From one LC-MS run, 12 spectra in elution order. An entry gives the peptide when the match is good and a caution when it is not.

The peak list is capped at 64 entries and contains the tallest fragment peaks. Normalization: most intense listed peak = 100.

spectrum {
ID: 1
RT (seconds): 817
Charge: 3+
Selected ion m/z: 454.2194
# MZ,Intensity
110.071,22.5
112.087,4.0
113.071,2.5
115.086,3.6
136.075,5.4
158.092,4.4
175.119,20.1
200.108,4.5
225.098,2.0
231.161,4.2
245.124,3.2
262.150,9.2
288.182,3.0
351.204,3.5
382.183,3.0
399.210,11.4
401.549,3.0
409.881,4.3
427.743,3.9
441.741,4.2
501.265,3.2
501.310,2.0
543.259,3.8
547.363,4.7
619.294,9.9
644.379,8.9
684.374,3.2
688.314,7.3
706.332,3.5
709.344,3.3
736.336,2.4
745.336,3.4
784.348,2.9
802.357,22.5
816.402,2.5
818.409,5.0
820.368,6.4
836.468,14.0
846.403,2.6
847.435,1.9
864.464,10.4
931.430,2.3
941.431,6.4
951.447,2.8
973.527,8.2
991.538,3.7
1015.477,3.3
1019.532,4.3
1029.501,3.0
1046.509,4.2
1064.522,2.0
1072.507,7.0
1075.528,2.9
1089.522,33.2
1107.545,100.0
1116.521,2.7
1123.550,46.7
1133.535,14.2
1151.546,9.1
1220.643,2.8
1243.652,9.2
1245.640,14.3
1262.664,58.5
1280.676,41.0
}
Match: (tmtpro)-RGGS(ph)GYHSR
Confidence: 0.99
Close rivals: none close
Stretches of unproven order: G5-Y6
Fragment annotation:
mz,ion
110.071,H immonium
112.087,R-NH3 immonium
136.075,Y immonium
158.092,y1-NH3
175.119,y1
200.108,y3^2
231.161,b1^2
245.124,y2-NH3
262.150,y2
288.182,b3^2
351.204,b5-H3PO4^2
382.183,y3-NH3
399.210,y3
501.265,b7-H3PO4^2
501.310,b2-NH3
547.363,a3
619.294,y5
644.379,b4-H3PO4
688.314,y6-H3PO4
745.336,y7-H3PO4
802.357,y8-H3PO4
864.464,b6-H3PO4

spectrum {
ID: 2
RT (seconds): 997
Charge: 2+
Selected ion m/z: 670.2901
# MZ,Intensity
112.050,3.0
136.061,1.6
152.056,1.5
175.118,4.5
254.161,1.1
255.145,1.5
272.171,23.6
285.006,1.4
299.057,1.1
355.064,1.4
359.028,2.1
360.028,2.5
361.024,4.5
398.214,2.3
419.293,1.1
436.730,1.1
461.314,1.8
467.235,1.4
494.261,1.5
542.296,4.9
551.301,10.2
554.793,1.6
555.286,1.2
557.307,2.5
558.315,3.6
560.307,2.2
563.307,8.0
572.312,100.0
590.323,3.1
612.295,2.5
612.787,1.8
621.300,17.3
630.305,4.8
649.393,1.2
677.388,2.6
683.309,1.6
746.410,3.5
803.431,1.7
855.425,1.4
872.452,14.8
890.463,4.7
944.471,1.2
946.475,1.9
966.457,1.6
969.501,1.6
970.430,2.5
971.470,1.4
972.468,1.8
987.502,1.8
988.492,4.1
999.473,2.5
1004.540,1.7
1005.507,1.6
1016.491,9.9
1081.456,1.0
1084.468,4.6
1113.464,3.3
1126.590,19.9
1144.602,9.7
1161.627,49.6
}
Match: (tmtpro)-RSES(ph)GS(ph)PR
Confidence: 0.90
Close rivals: (tmtpro)-RS(ph)ESGS(ph)PR 0.05
These differ only in where the modification sits.
Stretches of unproven order: S2-E3, S4-S6
Fragment annotation (first sequence):
mz,ion
175.118,y1
254.161,y2-H2O
255.145,y2-NH3
272.171,y2
398.214,y4-H3PO4
461.314,b1
621.300,precursor-H3PO4^2
649.393,a3
677.388,b3
746.410,b4-H3PO4
803.431,b5-H3PO4
970.430,b6-H3PO4

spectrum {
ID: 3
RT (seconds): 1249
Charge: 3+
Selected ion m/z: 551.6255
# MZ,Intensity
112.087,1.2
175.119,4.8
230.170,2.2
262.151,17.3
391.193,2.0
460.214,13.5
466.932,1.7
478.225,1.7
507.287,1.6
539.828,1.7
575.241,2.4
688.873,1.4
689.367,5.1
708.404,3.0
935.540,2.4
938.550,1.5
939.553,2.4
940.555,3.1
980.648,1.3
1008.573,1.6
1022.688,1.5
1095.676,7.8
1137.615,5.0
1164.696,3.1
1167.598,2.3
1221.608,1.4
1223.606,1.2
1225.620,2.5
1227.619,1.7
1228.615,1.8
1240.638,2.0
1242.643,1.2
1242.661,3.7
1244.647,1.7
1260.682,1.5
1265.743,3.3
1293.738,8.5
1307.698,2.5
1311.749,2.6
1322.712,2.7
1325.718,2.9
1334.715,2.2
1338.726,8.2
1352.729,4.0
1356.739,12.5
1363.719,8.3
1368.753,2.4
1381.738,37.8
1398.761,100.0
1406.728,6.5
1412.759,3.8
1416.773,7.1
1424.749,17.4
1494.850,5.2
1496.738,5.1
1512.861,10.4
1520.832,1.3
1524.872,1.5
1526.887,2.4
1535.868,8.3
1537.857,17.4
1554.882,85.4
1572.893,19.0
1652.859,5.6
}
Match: (tmtpro)-K(tmtpro)SRDS(ph)ESR
Confidence: 0.90
Close rivals: none close
Stretches of unproven order: K1-R3
Fragment annotation:
mz,ion
112.087,R-NH3 immonium
175.119,y1
262.151,y2
391.193,y3
460.214,y4-H3PO4
539.828,b4-NH3^2
575.241,y5-H3PO4
980.648,b3
1095.676,b4
1164.696,b5-H3PO4
1293.738,b6-H3PO4
1652.859,precursor

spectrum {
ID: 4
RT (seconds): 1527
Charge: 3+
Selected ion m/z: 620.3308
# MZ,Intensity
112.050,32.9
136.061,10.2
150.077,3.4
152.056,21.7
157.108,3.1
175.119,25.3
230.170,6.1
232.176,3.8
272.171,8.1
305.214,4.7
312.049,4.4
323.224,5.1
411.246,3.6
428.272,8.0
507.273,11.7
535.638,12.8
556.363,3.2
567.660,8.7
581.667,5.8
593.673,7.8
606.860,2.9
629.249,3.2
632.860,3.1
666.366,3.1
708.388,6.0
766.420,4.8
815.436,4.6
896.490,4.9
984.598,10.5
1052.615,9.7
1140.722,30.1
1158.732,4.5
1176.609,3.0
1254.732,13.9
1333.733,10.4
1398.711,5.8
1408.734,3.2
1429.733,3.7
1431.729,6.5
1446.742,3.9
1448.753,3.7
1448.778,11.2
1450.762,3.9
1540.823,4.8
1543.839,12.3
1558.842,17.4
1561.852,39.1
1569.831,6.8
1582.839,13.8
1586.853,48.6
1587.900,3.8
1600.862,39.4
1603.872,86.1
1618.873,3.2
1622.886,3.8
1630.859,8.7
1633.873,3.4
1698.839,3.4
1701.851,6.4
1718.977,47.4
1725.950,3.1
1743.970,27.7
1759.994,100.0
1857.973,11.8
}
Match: (tmtpro)-SDK(tmtpro)NPNS(ph)PRR
Confidence: 0.90
Close rivals: none close
Stretches of unproven order: S1-D2, K3-N6, P8-R9
Fragment annotation:
mz,ion
157.108,y1-H2O
175.119,y1
305.214,intact tag
411.246,y3-NH3
428.272,y3
507.273,b2
632.860,b6^2
708.388,y6-H3PO4
1254.732,y8-H3PO4
1333.733,b7-H3PO4

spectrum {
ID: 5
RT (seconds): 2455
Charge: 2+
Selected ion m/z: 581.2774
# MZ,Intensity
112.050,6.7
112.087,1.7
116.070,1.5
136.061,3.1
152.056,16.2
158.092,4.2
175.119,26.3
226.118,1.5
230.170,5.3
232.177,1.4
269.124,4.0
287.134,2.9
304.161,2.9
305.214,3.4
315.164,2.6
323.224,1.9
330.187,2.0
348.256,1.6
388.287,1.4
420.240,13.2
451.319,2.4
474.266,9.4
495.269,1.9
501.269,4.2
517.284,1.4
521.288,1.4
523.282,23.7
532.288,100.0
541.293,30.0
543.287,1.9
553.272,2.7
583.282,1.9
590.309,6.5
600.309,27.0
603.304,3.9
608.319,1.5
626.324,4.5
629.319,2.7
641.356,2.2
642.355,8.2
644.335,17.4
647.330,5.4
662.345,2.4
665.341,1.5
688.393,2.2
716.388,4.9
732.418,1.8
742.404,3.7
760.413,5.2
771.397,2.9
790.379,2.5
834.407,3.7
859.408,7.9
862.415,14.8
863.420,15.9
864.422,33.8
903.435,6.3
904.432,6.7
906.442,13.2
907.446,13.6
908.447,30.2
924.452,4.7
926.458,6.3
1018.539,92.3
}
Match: (tmtpro)-DTS(ph)GLER
Confidence: 0.99
Close rivals: none close
Stretches of unproven order: G4-L5
Fragment annotation:
mz,ion
112.087,R-NH3 immonium
158.092,y1-NH3
175.119,y1
287.134,y2-NH3
304.161,y2
305.214,intact tag
420.240,b1
474.266,y4
521.288,b2
532.288,precursor-H3PO4^2
543.287,y5-H3PO4
590.309,b3-H3PO4
644.335,y6-H3PO4
647.330,b4-H3PO4
760.413,b5-H3PO4

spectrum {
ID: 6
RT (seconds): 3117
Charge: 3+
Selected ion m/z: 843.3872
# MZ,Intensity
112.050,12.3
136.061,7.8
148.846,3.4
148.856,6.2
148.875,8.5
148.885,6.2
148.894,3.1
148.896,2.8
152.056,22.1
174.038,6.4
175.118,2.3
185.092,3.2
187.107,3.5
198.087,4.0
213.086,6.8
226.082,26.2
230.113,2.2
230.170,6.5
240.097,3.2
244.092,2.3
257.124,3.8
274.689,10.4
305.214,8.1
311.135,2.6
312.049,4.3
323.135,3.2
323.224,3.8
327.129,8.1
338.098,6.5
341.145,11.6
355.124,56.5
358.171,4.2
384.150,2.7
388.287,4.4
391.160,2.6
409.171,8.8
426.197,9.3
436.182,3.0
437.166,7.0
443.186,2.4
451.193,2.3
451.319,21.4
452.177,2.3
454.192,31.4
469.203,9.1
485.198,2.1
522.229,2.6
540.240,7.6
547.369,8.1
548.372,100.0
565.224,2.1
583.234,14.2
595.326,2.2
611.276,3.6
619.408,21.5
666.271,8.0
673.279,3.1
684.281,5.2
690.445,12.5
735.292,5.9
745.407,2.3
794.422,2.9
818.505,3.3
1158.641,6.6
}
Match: (ac)-S(ph)NEVETSTTNGQPDQQAAPK(tmtpro)
Confidence: 0.99
Close rivals: none close
Stretches of unproven order: S1-Q12, P13-Q15
Fragment annotation:
mz,ion
185.092,int(PD-CO)
213.086,int(PD)
226.082,b2-H3PO4
244.092,int(NE)
257.124,int(QQ)
274.689,y2^2
305.214,intact tag
341.145,int(QPD)
355.124,b3-H3PO4
443.186,int(DQQA)
451.319,y1
454.192,b4-H3PO4
469.203,int(QPDQ)
540.240,int(PDQQA)
548.372,y2
583.234,b5-H3PO4
611.276,int(PDQQAA)
619.408,y3
684.281,b6-H3PO4
690.445,y4
818.505,y5
1158.641,y8

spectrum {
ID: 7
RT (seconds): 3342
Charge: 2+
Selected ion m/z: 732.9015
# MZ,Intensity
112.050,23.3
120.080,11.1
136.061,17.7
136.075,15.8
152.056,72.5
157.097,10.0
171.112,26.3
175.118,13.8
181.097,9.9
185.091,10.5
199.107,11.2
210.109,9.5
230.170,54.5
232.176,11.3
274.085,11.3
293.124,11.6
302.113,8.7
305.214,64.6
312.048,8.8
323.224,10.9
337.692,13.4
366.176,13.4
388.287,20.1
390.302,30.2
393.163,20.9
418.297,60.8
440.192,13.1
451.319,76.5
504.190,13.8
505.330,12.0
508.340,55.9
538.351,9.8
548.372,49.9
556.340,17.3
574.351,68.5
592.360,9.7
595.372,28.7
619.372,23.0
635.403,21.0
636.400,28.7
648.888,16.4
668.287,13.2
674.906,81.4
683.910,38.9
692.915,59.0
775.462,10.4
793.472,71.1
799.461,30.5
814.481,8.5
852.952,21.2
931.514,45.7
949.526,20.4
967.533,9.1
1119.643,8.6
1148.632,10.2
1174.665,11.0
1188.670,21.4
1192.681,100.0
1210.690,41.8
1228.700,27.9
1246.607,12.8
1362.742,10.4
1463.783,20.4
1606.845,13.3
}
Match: (tmtpro)-ISS(ph)PTGSK(tmtpro)
Confidence: 0.98
Close rivals: none close
Stretches of unproven order: P4-T5
Fragment annotation:
mz,ion
305.214,intact tag
390.302,a1
418.297,b1
451.319,y1
505.330,b2
538.351,y2
574.351,b3-H3PO4
595.372,y3
683.910,precursor-H3PO4^2
775.462,y5-H2O
793.472,y5
949.526,y7-H3PO4

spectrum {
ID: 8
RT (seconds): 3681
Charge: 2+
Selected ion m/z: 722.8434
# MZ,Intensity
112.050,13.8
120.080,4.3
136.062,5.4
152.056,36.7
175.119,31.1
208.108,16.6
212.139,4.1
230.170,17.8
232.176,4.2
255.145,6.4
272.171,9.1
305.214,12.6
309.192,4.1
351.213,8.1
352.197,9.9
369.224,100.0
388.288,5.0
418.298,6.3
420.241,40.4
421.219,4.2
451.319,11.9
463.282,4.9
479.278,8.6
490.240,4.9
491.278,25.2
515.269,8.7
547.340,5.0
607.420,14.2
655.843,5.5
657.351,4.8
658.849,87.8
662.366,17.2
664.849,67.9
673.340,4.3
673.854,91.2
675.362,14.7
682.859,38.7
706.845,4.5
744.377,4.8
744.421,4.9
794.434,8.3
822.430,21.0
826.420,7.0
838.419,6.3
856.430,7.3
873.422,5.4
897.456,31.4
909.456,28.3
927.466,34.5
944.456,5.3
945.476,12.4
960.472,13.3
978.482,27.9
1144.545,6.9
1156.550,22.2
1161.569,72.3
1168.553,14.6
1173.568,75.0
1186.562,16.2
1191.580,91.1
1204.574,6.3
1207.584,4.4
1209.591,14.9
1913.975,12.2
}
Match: (tmtpro)-DAPSFSS(ph)PPR
Confidence: 0.98
Close rivals: none close
Stretches of unproven order: P3-S4
Fragment annotation:
mz,ion
120.080,F immonium
175.119,y1
255.145,y2-NH3
272.171,y2
305.214,intact tag
351.213,y3-H2O
352.197,y3-NH3
369.224,y3
420.241,b1
463.282,a2
491.278,b2
657.351,b4-H2O
673.854,precursor-H3PO4^2
675.362,b4
794.434,a5
822.430,b5
856.430,y8-H3PO4
909.456,b6
927.466,y9-H3PO4
978.482,b7-H3PO4

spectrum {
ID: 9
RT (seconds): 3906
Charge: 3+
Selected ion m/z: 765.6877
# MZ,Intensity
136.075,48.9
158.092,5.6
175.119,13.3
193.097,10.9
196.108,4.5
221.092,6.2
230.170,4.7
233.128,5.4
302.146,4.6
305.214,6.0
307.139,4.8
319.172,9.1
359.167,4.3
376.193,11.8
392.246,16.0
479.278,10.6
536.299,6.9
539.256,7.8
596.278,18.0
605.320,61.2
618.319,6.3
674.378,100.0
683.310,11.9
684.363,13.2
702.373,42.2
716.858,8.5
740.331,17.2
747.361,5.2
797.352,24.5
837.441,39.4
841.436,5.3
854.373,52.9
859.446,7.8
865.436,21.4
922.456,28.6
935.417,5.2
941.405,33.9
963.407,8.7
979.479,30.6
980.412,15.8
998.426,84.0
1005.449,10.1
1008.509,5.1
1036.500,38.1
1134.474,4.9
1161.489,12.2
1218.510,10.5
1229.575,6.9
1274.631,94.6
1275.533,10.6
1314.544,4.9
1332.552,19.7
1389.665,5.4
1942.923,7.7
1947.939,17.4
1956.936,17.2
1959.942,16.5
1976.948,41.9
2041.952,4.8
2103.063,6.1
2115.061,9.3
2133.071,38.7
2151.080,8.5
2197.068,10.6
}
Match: (tmtpro)-SSS(ph)LM(ox)DIREEELEGGSR
Confidence: 0.95
Close rivals: none close
Stretches of unproven order: S3-M5, I7-R8, L12-E13, G15-S16
Fragment annotation:
mz,ion
158.092,y1-NH3
175.119,y1
302.146,y3-NH3
305.214,intact tag
319.172,y3
359.167,y4-NH3
376.193,y4
392.246,b1
479.278,b2
618.319,y6
747.361,y7
1005.449,y9
1274.631,y11
1389.665,y12

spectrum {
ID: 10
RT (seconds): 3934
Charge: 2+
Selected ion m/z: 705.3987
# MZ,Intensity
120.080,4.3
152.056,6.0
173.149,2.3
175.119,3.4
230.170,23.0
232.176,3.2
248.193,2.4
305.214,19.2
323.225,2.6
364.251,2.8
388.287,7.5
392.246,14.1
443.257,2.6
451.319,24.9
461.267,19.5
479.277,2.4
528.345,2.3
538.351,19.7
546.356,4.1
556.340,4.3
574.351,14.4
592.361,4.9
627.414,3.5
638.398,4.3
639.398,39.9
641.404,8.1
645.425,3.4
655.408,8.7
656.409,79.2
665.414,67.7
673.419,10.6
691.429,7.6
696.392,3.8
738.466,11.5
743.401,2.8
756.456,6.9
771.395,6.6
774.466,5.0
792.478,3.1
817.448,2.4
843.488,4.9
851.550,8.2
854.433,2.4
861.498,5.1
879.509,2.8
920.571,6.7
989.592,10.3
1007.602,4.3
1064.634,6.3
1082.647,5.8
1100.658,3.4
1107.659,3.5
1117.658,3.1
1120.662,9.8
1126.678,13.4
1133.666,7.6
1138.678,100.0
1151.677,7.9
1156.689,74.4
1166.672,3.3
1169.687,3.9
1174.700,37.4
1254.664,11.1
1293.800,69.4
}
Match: (tmtpro)-SS(ph)LVTSK(tmtpro)
Confidence: 0.99
Close rivals: none close
Stretches of unproven order: none
Fragment annotation:
mz,ion
305.214,intact tag
364.251,a1
392.246,b1
451.319,y1
461.267,b2-H3PO4
538.351,y2
574.351,b3-H3PO4
639.398,y3
656.409,precursor-H3PO4^2
673.419,b4-H3PO4
696.392,precursor-H2O^2
738.466,y4
743.401,a4
771.395,b4
774.466,b5-H3PO4
851.550,y5
854.433,b5-H2O
861.498,b6-H3PO4
920.571,y6-H3PO4

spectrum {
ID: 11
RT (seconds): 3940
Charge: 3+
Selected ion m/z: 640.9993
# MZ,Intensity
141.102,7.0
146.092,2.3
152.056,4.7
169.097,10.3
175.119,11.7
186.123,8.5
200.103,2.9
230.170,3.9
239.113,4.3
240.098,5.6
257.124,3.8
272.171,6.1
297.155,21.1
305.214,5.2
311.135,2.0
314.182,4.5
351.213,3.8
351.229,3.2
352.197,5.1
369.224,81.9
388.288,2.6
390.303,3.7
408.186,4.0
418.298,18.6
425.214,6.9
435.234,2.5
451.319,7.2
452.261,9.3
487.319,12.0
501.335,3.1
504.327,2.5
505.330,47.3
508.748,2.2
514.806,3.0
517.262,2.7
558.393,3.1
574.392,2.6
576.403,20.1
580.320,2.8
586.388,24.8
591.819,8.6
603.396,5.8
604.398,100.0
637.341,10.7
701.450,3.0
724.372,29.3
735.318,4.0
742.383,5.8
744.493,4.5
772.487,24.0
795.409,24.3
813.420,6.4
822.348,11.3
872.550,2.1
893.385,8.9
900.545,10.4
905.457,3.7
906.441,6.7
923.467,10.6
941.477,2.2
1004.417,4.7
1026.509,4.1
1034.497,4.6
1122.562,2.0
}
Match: (tmtpro)-LSVPAQQASGQT(ph)PPR
Confidence: 0.99
Close rivals: none close
Stretches of unproven order: G10-T12
Fragment annotation:
mz,ion
141.102,int(PA-CO)
169.097,int(PA)
175.119,y1
200.103,int(AQ)
257.124,int(QQ)
272.171,y2
297.155,int(PAQ)
305.214,intact tag
351.213,y3-H2O
352.197,y3-NH3
369.224,y3
390.303,a1
418.298,b1
425.214,int(PAQQ)
452.261,y4-H3PO4
487.319,b2-H2O
505.330,b2
576.403,a3
580.320,y5-H3PO4
586.388,b3-H2O
604.398,b3
637.341,y6-H3PO4
701.450,b4
724.372,y7-H3PO4
735.318,y6
744.493,a5
772.487,b5
795.409,y8-H3PO4
822.348,y7
872.550,a6
893.385,y8
900.545,b6
923.467,y9-H3PO4
1004.417,y9-NH3
1122.562,y11-H3PO4

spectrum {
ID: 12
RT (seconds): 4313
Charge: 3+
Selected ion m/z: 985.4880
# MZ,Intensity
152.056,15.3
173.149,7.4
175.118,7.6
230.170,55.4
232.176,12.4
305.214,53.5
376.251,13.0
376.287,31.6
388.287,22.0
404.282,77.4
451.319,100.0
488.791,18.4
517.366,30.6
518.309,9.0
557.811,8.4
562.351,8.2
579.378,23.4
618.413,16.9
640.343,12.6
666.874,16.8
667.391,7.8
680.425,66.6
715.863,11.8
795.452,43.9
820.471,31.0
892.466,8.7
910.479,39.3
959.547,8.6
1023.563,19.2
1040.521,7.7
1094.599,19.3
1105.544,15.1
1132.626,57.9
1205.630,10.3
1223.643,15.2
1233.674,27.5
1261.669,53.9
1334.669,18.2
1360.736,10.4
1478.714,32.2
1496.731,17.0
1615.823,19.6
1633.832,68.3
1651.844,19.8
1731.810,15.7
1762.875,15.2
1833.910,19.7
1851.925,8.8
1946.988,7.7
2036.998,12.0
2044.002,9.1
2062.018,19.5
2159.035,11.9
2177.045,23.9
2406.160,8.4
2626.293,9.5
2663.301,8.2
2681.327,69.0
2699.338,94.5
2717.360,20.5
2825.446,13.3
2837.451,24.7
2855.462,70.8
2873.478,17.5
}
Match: (tmtpro)-VITSDRSS(ph)EVGTDEALDDTQK(tmtpro)
Confidence: 0.45
Close rivals: (tmtpro)-VITSDRS(ph)SEVGTDEALDDTQK(tmtpro) 0.30; (tmtpro)-VITSDRSSEVGT(ph)DEALDDTQK(tmtpro) 0.20
These differ only in where the modification sits.
Fragment annotation (first sequence):
mz,ion
305.214,intact tag
376.287,a1
404.282,b1
451.319,y1
488.791,b6^2
517.366,b2
562.351,y2-NH3
579.378,y2
618.413,b3
680.425,y3
795.452,y4
820.471,b5
892.466,y5-H2O
910.479,y5
959.547,b6-NH3
1023.563,y6
1094.599,y7
1132.626,b8-H3PO4
1205.630,y8-H2O
1223.643,y8
1261.669,b9-H3PO4
1360.736,b10-H3PO4
1478.714,y11-H2O
1496.731,y11
1633.832,b13-H3PO4
1731.810,b13
1762.875,b14-H3PO4
1833.910,b15-H3PO4
1946.988,b16-H3PO4
2036.998,y16-H3PO4
2062.018,b17-H3PO4
2177.045,b18-H3PO4
2406.160,b20-H3PO4

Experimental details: The sample was taken from Mus musculus. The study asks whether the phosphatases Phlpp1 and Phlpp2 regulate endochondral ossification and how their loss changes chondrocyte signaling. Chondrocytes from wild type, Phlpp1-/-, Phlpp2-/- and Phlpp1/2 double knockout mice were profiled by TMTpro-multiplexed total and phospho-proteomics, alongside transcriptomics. Recorded for this sample: material: chondrocytes; extract: phosphopeptide enriched (Fe-NTA); fraction: 01. enzyme=trypsin. Which instrument? Orbitrap Fusion Lumos.